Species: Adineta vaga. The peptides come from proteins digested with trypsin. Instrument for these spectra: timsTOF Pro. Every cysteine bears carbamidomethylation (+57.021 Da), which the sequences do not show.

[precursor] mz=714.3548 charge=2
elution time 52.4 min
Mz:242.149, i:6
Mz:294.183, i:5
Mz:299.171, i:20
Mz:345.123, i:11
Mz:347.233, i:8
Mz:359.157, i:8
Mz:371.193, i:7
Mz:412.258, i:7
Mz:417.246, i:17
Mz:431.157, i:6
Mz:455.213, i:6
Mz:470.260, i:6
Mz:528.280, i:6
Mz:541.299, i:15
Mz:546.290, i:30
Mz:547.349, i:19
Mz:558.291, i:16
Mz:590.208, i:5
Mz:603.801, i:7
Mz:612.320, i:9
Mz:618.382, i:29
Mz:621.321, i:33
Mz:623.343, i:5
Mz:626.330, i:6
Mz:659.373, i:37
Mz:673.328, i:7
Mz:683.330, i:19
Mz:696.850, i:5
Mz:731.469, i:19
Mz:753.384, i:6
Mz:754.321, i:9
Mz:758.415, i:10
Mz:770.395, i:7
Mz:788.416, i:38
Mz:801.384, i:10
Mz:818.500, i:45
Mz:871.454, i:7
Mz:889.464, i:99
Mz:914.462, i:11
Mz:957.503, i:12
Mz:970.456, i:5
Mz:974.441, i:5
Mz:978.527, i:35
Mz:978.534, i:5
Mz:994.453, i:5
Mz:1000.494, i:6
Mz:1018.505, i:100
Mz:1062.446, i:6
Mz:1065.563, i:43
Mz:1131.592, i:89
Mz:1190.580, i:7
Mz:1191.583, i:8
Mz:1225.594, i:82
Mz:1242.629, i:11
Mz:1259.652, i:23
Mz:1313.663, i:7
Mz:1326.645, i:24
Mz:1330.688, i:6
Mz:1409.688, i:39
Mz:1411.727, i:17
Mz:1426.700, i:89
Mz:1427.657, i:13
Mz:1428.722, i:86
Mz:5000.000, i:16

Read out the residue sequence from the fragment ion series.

Precursor m/z 714.3548, charge 2+, neutral mass 1426.695 Da.

The y ions, taken from the C-terminus, build up from water plus a proton (19.018):
y 347.233: +328.215 = a gap that this step does not resolve
y 547.349: +200.116 = a gap, perhaps L/I + S, or T + V
y 618.382: +71.033 = A
y 731.469: +113.087 = L/I
y 818.500: +87.031 = S
y 978.527: +160.027 = C(+57.02)
y 1065.563: +87.036 = S
y 1225.594: +160.031 = C(+57.02)
y 1326.645: +101.051 = T
Gap from the last y ion to MH+: 101.06 = T

Partial sequence: TTCSCSLA[200.116 Da][328.215 Da]. Read L as L or I.

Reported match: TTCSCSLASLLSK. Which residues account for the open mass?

SL accounts for the 200.116 gap (calc. 200.116).
LSK accounts for the 328.215 gap (calc. 328.211).
Peptide mass: 1426.680 Da (calculated).

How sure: 90%
Identified fragments: y3 = 347.233, y5 = 547.349, y6 = 618.382, y7 = 731.469, y8 = 818.500, y9 = 978.527, y10 = 1065.563, y11 = 1225.594, y12 = 1326.645, b3-H2O = 345.123
Further peaks fit a co-eluting peptide: HVEFIGADTYFK (2+), giving y2 = 294.183, y4 = 558.291, b5 = 626.330, y7 = 801.384, y8 = 914.462, y10 = 1190.580